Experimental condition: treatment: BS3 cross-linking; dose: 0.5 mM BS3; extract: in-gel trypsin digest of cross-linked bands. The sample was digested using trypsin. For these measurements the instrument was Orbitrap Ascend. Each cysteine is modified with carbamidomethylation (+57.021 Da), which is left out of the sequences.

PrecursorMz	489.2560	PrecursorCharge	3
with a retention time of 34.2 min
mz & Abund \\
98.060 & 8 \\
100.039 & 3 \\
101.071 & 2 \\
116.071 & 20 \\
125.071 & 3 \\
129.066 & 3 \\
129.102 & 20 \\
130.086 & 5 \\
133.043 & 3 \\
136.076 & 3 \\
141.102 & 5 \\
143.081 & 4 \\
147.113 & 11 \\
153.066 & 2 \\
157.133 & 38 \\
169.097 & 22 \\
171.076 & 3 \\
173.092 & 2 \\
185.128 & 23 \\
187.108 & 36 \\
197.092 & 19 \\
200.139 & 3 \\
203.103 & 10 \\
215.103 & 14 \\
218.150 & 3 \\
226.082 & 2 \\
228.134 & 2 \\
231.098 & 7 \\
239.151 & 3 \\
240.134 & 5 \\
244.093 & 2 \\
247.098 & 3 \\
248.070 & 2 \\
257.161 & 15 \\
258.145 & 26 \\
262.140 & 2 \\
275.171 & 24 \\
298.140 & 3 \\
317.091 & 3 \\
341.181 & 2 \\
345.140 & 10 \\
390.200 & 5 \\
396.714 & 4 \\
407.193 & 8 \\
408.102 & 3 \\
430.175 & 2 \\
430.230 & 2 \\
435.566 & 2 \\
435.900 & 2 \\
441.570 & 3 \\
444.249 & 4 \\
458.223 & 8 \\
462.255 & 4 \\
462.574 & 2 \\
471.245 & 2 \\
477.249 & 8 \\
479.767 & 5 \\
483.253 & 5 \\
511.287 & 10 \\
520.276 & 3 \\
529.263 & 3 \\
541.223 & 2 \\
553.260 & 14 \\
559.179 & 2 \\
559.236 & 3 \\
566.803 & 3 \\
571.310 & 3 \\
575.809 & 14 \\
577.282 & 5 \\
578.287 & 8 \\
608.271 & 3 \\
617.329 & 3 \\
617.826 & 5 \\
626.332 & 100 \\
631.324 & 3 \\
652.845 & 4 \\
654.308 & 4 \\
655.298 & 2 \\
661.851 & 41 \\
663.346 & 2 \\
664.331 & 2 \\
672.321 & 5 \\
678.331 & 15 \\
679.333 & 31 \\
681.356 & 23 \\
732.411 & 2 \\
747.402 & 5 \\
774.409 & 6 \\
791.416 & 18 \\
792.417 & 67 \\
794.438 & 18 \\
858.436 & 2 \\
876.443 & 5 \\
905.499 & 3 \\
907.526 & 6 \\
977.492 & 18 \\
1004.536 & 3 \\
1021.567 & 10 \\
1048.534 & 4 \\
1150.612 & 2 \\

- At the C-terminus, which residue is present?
  K (lysine).

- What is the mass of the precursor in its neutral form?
  Result 1464.746 Da; calc: (m/z − 1.00728) × 3.

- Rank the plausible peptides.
  [+42.0106]-TATENLIKYDQK
Chance of being right: 0.85
Other contenders: other - 0.15

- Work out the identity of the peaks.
  626.332 y10(2+), 661.851 y11(2+), 187.108 a2, 258.145 y2-NH3, 275.171 y2, 681.356 y5, 129.102 y1-H2O, 116.071 a1, 197.092 b2-H2O, 794.438 y6, 257.161 y2-H2O, 575.809 y9(2+), 215.103 b2, 553.260 y4, 147.113 y1, 511.287 y8(2+), 345.140 int. TEN, 1021.567 y8, 203.103 int. TE-CO, 407.193 int. KYD, 458.223 int. TENL, 231.098 int. TE, 907.526 y7, 390.200 y3, 130.086 y1-NH3, 483.253 parent-H2O(3+), 672.321 b6, 652.845 y11-H2O(2+), 654.308 b6-H2O, 559.236 b5, 298.140 b3-H2O, 520.276 int. IKYD, 566.803 y9-H2O(2+), 441.570 y11(3+), 617.329 y10-H2O(2+), 1004.536 y8-NH3, 200.139 int. NL-CO, 136.076 Y immonium, 173.092 int. AT, 341.181 y5(2+), 228.134 int. NL, 244.093 int. EN, 655.298 b6-NH3, 1150.612 y9, 226.082 int. EN-H2O, 101.071 Q immonium, 664.331 y5-NH3, 663.346 y5-H2O, 541.223 b5-H2O